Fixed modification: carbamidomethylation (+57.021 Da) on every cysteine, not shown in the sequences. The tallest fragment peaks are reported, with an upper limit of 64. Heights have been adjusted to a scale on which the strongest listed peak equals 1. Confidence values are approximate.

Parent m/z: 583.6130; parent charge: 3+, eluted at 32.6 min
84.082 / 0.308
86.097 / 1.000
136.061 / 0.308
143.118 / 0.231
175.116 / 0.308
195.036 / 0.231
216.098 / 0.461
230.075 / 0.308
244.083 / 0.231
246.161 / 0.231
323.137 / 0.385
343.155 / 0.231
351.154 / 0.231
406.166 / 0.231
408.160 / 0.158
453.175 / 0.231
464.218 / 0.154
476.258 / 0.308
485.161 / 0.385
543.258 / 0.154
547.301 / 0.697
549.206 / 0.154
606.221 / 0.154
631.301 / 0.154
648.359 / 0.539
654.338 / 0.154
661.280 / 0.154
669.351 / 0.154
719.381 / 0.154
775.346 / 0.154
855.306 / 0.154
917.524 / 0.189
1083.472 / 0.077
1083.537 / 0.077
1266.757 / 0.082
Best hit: NTDNGVIGSDQTAVMAR - fairly high, 90%
Modifications: none
Precursor mass error: +0.7 ppm
Backbone bonds with an ion: 6 of 16
Neutral mass: 1747.817 Da
Order not shown by the fragments: N1-T2, D3-Q11, V14-M15
Fragment ions: Imm-L/I at 86.097, y1+ at 175.116, b2+ at 216.098, internal DN at 230.075, y2+ at 246.161, y4+ at 476.258, b5-NH3+ at 485.161, y5+ at 547.301, y6-NH3+ at 631.301, y6+ at 648.359, b11-H2O+ at 1083.472

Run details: Phosphopeptide enrichment by HAMMOC (hydroxy acid-modified metal oxide chromatography) followed by LC-MS/MS; some runs analyse a precipitate fraction. Protease used: trypsin.